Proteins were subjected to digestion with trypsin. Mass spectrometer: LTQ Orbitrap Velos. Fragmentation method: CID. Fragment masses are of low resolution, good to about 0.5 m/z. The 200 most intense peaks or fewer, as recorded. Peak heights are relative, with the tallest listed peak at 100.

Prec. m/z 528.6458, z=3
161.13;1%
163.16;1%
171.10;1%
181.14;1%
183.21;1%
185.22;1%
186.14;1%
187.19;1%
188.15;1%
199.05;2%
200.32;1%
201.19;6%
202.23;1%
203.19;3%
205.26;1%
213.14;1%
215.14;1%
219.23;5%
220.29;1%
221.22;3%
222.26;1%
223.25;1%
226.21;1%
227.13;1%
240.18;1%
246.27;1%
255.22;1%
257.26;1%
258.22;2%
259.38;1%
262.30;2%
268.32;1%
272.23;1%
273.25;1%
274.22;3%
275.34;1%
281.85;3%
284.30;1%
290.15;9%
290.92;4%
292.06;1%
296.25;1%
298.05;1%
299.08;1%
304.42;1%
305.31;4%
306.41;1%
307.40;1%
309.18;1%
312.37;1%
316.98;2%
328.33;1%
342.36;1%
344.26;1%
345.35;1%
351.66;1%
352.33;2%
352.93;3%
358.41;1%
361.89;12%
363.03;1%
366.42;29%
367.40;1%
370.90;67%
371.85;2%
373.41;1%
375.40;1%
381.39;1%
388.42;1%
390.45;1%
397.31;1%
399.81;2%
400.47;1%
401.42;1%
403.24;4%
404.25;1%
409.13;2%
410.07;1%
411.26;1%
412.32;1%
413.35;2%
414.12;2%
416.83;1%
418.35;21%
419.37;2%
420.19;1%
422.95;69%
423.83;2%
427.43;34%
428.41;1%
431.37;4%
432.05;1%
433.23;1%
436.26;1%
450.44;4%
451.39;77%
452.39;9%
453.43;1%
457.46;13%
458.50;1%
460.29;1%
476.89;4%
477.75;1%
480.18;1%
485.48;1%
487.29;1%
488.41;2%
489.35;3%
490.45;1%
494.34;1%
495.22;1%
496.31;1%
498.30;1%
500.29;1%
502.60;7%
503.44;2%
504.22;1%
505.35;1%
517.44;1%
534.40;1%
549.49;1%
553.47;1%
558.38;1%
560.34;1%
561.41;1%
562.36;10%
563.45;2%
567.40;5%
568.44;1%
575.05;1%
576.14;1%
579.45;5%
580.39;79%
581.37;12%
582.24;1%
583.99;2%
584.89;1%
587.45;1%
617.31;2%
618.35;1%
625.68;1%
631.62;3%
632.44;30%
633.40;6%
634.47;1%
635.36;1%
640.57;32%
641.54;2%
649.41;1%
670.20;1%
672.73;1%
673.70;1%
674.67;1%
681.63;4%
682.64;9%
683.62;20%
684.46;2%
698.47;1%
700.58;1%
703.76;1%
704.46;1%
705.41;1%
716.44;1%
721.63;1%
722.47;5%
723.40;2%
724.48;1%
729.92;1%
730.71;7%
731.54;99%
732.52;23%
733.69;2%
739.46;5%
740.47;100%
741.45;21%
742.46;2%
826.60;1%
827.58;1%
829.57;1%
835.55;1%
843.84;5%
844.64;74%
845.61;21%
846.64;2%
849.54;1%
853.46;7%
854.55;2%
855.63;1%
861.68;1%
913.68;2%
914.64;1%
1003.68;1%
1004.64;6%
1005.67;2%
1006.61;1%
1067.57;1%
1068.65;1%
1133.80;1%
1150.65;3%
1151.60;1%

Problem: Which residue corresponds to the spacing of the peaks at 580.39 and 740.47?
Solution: A difference of 160.08 is observed; it matches cysteine (C) with carbamidomethylation, residue mass 160.03.

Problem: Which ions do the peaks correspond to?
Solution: y3 = 740.47; b4 = 731.54; y2 = 580.39; y1 = 451.39; b5 = 844.64; b5++ = 422.95; y3++ = 370.90; y4++ = 427.43; b3 = 632.44; b4++ = 366.42; b4 isotope = 732.52; y3 isotope = 741.45; b1 = 418.35; b5 isotope = 845.61; y2 isotope = 581.37; y2-H2O = 562.36; y1 isotope = 452.39; y4 = 853.46; b3 isotope = 633.40; b6 = 1004.64; b7++ = 567.40; y3-H2O = 722.47; y5++ = 476.89; a2 = 489.35; b6 isotope = 1005.67; y4 isotope = 854.55; y7++ = 583.99; b1 isotope = 419.37; y2-H2O isotope = 563.45

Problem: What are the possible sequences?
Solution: [iTRAQ8plex]-LVDVIC[Carbamidomethyl]EK[iTRAQ8plex] [near certain]

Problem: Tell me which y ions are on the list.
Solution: y1, y2, y3, y4, y5 and y7.

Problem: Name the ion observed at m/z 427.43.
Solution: The ion observed at m/z 427.43 is y4++. It represents the last 4 residues (ICEK), charge 2+.